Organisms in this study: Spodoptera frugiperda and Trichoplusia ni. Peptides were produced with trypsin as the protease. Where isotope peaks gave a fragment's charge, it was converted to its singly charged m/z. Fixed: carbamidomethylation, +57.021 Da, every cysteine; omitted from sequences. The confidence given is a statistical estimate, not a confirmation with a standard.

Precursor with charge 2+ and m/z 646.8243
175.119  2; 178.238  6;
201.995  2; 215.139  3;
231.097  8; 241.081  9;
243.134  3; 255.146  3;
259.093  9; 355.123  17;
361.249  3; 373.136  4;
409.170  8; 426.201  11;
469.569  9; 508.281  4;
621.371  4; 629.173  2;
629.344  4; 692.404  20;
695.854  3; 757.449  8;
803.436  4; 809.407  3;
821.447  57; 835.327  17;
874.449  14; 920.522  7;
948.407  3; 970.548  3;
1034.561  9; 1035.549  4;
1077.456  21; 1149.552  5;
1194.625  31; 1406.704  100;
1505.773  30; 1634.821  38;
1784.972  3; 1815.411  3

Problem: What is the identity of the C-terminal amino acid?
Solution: K, lysine.

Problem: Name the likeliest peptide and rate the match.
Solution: EENVEALM(ox)TLK - 99%

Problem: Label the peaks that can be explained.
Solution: {"a2": 231.097, "b2-H2O": 241.081, "b2": 259.093, "b3-H2O": 355.123, "y3": 361.249, "b3": 373.136, "y4": 508.281, "y5": 621.371, "y6": 692.404, "y7-CH4SO": 757.449, "y7-H2O": 803.436, "y7": 821.447, "y8": 920.522, "y9": 1034.561}

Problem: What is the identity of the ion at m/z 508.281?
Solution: m/z: 508.281 | Ion: y4 | Description: the last 4 residues (MTLK), charge 1+

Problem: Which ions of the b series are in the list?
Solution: b2 and b3.